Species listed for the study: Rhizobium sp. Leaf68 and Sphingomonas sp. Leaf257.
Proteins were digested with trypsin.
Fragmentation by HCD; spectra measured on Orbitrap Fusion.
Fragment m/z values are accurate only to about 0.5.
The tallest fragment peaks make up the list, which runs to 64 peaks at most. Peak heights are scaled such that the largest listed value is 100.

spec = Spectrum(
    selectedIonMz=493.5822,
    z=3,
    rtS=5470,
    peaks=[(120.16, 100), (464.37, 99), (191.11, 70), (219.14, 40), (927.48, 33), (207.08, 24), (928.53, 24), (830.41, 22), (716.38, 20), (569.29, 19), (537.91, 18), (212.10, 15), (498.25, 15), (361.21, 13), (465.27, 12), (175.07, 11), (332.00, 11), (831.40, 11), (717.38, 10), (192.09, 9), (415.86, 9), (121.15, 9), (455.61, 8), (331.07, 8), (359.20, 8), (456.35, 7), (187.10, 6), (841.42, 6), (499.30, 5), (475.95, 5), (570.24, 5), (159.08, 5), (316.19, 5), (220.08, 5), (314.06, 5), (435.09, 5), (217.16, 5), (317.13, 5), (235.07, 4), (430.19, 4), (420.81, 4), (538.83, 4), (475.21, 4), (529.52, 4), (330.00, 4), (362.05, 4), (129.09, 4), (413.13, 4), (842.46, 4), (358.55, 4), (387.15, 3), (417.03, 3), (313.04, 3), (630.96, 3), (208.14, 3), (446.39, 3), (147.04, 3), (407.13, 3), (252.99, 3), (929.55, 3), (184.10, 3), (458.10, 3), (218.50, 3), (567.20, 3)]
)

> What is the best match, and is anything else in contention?
AFVSFPNFAHWR, 0.99

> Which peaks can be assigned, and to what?
120.16 [imm(F)] | 159.08 [imm(W)] | 175.07 [y1] | 191.11 [a2] | 219.14 [b2] | 361.21 [y2] | 362.05 [y2 M+1] | 415.86 [y6++] | 464.37 [y7++] | 498.25 [y3] | 499.30 [y3 M+1] | 537.91 [y8++] | 569.29 [y4] | 570.24 [y4 M+1] | 630.96 [y10++] | 716.38 [y5] | 717.38 [y5 M+1] | 830.41 [y6] | 831.40 [y6 M+1] | 927.48 [y7] | 928.53 [y7 M+1]

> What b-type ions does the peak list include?
b2.